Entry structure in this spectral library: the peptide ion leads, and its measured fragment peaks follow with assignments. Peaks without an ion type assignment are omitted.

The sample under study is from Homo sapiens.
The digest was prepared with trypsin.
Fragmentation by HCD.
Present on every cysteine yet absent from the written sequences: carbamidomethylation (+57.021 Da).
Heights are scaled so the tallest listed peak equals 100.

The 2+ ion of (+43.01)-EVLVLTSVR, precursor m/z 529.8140
145.061	18	a1
173.056	79	b1
175.119	24	y1
185.165	17	int. VL-CO
213.159	7	int. VL
244.129	17	a2
272.124	97	b2
361.220	7	y3
385.208	51	b3
462.268	32	y4
484.277	17	b4
575.351	100	y5
674.419	99	y6
787.499	56	y7
886.569	29	y8
How sure: near certain, 99%

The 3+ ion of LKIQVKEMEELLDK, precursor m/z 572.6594
129.102	100	y1-H2O
130.086	8	y1-NH3
147.113	13	y1
225.160	3	b2-NH3
233.165	4	b4-H2O²⁺
242.186	14	b2
262.139	19	y2
341.218	8	int. IQV
355.269	5	b3
375.224	9	y3
488.308	9	y4
534.962	12	y13³⁺
567.796	3	y9²⁺
617.329	11	y10²⁺
672.346	13	y11-H2O²⁺
672.838	13	y11-NH3²⁺
681.351	8	y11²⁺
737.894	43	y12²⁺
746.400	18	y6
801.941	13	y13²⁺
877.430	9	y7
988.466	4	y8-H2O
1006.477	18	y8
1134.563	13	y9
1233.646	12	y10
How sure: near certain, 99%

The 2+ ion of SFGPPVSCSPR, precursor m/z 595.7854
120.081	10	immonium F
127.087	35	int. GP-CO
155.082	21	int. GP
169.134	5	int. PV-CO
175.119	4	y1
197.128	4	int. PV
207.113	44	a2
235.107	12	b2
252.134	6	int. GPP
255.146	3	y2-NH3
272.172	5	y2
292.130	6	b3
359.204	4	y3
401.697	17	y7²⁺
450.224	70	y8²⁺
478.732	5	y9²⁺
519.234	6	y4
606.267	28	y5
705.334	14	y6
802.387	100	y7
899.440	16	y8
956.462	33	y9
How sure: near certain, 99%

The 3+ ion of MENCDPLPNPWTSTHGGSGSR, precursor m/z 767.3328
104.053	22	immonium M
110.071	14	immonium H
159.091	11	immonium W
175.119	14	y1
183.149	16	int. PL-CO
211.144	9	int. PL
212.103	34	int. PN
213.087	8	int. DP
233.095	20	a2
261.090	21	b2
275.080	19	int. NC
276.064	6	int. CD
325.186	9	int. LPN
375.132	19	b3
390.107	15	int. NCD
520.244	14	y6
615.286	72	y12²⁺
650.190	9	b5
657.305	11	y7
712.325	16	y14-NH3²⁺
720.834	100	y14²⁺
758.354	13	y8
777.374	15	y15²⁺
825.902	30	y16²⁺
845.381	17	y9
883.409	6	y17²⁺
946.430	32	y10
1229.565	40	y12
1440.645	15	y14
How sure: near certain, 99%